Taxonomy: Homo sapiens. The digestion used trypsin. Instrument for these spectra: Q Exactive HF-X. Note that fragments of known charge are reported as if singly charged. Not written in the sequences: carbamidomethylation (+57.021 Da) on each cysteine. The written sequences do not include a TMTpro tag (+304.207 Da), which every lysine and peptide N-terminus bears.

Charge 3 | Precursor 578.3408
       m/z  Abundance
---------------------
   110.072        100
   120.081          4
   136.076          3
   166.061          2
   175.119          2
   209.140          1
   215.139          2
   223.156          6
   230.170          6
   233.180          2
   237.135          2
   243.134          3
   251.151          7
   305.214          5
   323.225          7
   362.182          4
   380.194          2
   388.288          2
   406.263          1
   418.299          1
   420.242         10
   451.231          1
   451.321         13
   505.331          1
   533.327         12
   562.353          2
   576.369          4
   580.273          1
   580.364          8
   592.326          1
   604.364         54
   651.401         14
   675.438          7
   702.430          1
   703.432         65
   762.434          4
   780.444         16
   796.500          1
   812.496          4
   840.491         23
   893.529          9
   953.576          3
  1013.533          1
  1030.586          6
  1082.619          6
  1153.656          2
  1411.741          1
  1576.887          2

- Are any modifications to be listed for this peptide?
  No, nothing to report.

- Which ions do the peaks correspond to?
  imm H at 110.07, int(VH-CO) at 209.14, int(LE-CO) at 215.14, int(HL-CO) at 223.16, int(VH) at 237.14, int(LE) at 243.13, int(HL) at 251.15, cleaved tag at 305.21, int(HLE-H2O) at 362.18, int(HLE) at 380.19, b1 at 420.24, int(HLEA) at 451.23, y1 at 451.32, a2 at 505.33, b2 at 533.33, y2-H2O at 562.35, a3 at 576.37, y2 at 580.36, b3 at 604.36, y3 at 651.40, a4 at 675.44, b4 at 703.43, y4-H2O at 762.43, y4 at 780.44, a5 at 812.50, b5 at 840.49, y5 at 893.53, b6 at 953.58, y6 at 1030.59, b7 at 1082.62, b8 at 1153.66

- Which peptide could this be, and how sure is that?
  DLAVHLEAEK, 0.99